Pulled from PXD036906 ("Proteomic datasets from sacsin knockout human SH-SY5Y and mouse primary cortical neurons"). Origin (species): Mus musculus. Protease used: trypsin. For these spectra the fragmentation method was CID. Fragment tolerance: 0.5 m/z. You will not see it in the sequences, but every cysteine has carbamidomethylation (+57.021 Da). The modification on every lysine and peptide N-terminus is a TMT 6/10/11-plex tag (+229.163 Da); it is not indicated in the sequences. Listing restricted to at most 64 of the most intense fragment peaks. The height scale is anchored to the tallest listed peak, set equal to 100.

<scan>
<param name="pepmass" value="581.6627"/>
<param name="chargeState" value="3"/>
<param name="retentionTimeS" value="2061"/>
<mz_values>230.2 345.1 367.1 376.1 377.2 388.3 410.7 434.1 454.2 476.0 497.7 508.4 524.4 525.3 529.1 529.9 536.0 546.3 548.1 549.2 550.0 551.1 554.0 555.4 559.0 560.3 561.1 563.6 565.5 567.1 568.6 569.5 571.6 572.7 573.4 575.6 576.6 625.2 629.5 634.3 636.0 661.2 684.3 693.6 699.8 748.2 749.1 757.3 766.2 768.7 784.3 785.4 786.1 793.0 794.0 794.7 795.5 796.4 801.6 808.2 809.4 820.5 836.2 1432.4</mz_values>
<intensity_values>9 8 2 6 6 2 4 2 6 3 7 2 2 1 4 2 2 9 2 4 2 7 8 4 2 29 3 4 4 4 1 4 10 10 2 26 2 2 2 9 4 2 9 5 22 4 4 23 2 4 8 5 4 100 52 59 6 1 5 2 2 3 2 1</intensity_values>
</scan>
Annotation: 575.6: p-H2O+++, 699.8: y8++, 634.3: y7++, 684.3: b8++, 345.1: b1, 554.0: y6++, 376.1: y1, 820.5: y3
Hits:
* DMCLSSSKK (prob. 0.99)
Modified residues: only the fixed ones
Mass error: -0.7 ppm
Cleavages seen: 5 of 8
Precursor neutral mass: 1741.966 Da
Residues whose order the peaks leave open: L4-S6, S7-K8